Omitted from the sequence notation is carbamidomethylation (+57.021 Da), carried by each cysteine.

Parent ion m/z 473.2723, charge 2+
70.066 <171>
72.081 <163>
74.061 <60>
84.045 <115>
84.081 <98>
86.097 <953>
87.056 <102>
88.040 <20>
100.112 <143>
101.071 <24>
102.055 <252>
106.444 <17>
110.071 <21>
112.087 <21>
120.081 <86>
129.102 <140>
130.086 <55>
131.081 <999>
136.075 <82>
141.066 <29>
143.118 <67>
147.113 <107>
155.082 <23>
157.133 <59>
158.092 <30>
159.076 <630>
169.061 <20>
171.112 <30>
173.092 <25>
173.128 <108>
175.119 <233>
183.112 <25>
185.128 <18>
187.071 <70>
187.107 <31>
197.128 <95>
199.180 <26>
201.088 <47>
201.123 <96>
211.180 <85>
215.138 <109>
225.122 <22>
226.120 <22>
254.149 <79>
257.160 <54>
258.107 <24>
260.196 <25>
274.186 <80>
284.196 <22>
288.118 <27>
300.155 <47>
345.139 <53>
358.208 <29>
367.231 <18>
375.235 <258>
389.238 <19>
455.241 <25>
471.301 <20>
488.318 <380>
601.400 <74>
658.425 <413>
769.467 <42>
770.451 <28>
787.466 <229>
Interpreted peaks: 175.119 = y1 +R, 274.186 = y2 +V, 375.235 = y3 +T, 488.318 = y4 +L, 601.400 = y5 +I, 658.425 = y6 +G, 787.466 = y7 +Q(deam), 159.076 = b2 +SA, 288.118 = b3 +Q(deam), 345.139 = b4 +G, 158.092 = y1-NH3, 257.160 = y2-NH3, 358.208 = y3-NH3, 141.066 = b2-H2O, 131.081 = a2, 143.118 = int. GI-CO, 171.112 = int. GI, 173.092 = int. AQ(deam)-CO, 173.128 = int. TV-CO, 183.112 = int. TV-H2O, 187.071 = int. Q(deam)G, 197.128 = int. LT-H2O, 201.088 = int. AQ(deam), 201.123 = int. TV, 215.138 = int. LT, 258.107 = int. AQ(deam)G, 284.196 = int. GIL, 300.155 = int. Q(deam)GI, 72.081 = immonium V, 74.061 = immonium T, 86.097 = immonium L/I, 112.087 = immonium R-NH3
Peptide: SAQ(deam)GILTVR (prob. 0.99)
PTMs: deamidation on Q3 | Chemical formula: C40H72N12O14 | Calculated mass: 944.5291 Da | Mass error: +1.0 ppm | Share of listed intensity explained: 73% | Backbone bonds with an ion: 7 of 8 | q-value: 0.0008 | Order taken from the database: S1-A2

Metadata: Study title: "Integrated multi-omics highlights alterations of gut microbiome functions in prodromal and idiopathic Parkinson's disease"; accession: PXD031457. Experimental condition: organism: human gut metagenome; material: feces. For digestion, trypsin was used. Acquisition instrument: Q Exactive HF.